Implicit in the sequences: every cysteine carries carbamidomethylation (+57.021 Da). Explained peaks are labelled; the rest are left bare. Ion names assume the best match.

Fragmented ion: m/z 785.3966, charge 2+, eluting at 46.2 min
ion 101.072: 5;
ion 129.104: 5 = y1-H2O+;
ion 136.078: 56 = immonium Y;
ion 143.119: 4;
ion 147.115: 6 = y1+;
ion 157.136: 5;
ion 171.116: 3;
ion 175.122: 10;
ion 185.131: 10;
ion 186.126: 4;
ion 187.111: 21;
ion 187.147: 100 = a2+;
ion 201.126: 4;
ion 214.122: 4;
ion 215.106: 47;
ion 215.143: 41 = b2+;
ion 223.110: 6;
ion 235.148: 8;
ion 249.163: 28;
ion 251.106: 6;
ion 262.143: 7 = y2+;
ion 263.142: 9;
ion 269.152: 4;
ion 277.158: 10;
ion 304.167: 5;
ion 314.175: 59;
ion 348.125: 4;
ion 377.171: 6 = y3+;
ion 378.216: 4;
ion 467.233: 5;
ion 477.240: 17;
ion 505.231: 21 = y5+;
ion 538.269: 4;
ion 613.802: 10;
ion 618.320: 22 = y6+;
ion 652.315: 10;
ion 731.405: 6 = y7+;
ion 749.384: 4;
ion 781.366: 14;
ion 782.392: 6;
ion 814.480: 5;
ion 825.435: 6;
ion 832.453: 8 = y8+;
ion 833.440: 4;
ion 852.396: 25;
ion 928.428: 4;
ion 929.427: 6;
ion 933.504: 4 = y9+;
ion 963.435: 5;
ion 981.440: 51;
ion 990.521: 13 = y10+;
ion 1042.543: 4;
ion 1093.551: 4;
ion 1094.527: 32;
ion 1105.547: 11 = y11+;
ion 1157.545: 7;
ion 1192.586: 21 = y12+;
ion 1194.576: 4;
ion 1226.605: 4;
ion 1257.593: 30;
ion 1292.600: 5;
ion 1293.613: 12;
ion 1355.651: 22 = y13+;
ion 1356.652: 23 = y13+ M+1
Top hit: TIYSDGTTILGADDK (99%)
PTMs: none; Molecular formula: C67H108N16O27; Monoisotopic mass: 1568.7570 Da; Source protein: M20/M25/M40 family metallo-hydrolase (RAK27_06580, A0AAW9K1W3); Residues: 96-110; Residues the ladder does not order: T1-I2, G11-A12
Probable second peptide in the scan: DVVYIEAENAYER (2+), giving y1+ 175.122, b2+ 215.106, y2+ 304.167, b3+ 314.175, y3+ 467.233, b4+ 477.240, y4+ 538.269, y5+ 652.315, y7+ 852.396, y8+ 981.440, y9+ 1094.527, y10+ 1257.593

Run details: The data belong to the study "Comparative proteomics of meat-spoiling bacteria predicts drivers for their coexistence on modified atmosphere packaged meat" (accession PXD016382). Conditions of this sample: material: bacterial cells; medium: meat simulation medium; time: exponential growth phase. The protease used was trypsin. The fragmentation method was HCD, and the measurements were made on Q Exactive HF-X.